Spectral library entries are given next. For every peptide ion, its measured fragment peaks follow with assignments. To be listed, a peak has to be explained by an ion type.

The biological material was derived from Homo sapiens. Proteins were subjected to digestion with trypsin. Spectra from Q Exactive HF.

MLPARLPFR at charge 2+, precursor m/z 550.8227
1) [120.081, 100.0] "immonium F"
2) [175.119, 35.9] "y1"
3) [322.188, 18.1] "y2"
4) [342.186, 20.2] "b3"
5) [569.314, 58.6] "b5"
6) [682.398, 23.3] "b6"
7) [779.448, 67.5] "b7"
Probability: 0.98

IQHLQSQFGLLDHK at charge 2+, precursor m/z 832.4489
1) [110.071, 100.0] "immonium H"
2) [129.102, 21.2] "y1-H2O"
3) [147.113, 14.8] "y1"
4) [223.156, 20.5] "HL-CO internal"
5) [242.150, 15.5] "b2"
6) [251.150, 36.0] "HL internal"
7) [266.162, 25.3] "y2-H2O"
8) [284.172, 61.4] "y2"
9) [361.198, 17.6] "b3-H2O"
10) [379.209, 98.9] "b3"
11) [399.198, 16.8] "y3"
12) [492.293, 20.7] "b4"
13) [512.283, 14.0] "y4"
14) [620.353, 15.7] "b5"
15) [682.389, 14.5] "y6"
16) [702.874, 15.6] "y12-H2O²⁺"
17) [711.878, 70.4] "y12²⁺"
18) [767.397, 15.7] "y13-NH3²⁺"
19) [823.448, 13.0] "precursor-H2O²⁺"
20) [829.460, 16.5] "y7"
21) [1026.529, 12.4] "y9-H2O"
22) [1044.546, 44.6] "y9"
23) [1154.601, 16.0] "y10-H2O"
24) [1155.584, 33.1] "y10-NH3"
25) [1172.607, 42.4] "y10"
26) [1267.674, 11.8] "y11-H2O"
27) [1285.690, 50.7] "y11"
28) [1380.726, 19.6] "b12"
29) [1422.747, 29.3] "y12"
Probability: 0.99

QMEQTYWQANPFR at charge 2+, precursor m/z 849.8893
1) [120.081, 48.7] "immonium F"
2) [136.076, 72.3] "immonium Y"
3) [175.119, 100.0] "y1"
4) [419.243, 28.6] "y3"
5) [732.383, 35.5] "y6"
6) [918.455, 65.8] "y7"
7) [1081.529, 54.6] "y8"
8) [1182.568, 38.0] "y9"
9) [1439.667, 31.5] "y11"
Probability: 0.99